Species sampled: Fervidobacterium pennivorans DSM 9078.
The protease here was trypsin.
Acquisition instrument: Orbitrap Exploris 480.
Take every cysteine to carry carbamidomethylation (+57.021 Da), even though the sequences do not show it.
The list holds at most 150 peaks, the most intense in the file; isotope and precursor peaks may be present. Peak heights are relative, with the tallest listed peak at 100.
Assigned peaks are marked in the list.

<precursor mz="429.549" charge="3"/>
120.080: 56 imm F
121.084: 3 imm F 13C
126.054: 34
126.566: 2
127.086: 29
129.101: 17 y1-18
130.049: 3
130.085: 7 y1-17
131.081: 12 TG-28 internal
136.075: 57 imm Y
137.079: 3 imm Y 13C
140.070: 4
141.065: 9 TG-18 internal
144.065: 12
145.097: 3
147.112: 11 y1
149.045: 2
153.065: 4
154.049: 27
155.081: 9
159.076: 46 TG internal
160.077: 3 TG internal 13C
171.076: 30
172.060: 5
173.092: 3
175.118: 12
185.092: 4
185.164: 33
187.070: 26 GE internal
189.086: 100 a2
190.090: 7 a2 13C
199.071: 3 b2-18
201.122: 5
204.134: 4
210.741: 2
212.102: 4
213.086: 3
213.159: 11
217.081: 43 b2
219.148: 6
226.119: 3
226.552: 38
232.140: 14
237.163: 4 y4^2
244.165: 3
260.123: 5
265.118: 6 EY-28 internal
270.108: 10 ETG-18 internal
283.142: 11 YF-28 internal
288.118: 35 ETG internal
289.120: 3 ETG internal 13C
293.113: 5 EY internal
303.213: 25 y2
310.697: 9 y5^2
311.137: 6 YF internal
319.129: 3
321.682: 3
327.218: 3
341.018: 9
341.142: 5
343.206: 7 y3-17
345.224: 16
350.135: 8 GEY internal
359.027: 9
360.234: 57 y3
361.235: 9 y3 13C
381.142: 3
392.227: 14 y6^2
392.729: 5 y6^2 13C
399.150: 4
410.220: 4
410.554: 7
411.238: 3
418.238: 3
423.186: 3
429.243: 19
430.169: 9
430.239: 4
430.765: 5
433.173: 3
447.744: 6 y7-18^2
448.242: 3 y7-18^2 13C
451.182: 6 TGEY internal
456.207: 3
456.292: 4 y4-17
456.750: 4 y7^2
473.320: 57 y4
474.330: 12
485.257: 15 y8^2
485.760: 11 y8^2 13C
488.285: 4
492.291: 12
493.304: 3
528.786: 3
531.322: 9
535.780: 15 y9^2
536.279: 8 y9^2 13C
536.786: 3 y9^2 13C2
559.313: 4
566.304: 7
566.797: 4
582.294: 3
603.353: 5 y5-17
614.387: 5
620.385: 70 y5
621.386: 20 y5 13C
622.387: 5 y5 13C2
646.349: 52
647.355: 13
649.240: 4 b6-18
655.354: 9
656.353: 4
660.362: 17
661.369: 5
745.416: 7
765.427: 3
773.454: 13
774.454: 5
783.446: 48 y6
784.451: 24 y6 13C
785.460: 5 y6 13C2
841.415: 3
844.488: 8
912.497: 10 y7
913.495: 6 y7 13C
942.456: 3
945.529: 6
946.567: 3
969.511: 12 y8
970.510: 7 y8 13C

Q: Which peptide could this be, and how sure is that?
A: SETGEYFIGRK, almost certain, 99%

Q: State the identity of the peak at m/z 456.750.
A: The signal at m/z 456.750 corresponds to y7^2, namely the last 7 residues (EYFIGRK), charge 2+.

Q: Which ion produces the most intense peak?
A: The peak at m/z 189.086 is the ion a2, which here means the first 2 residues (SE), charge 1+, minus CO.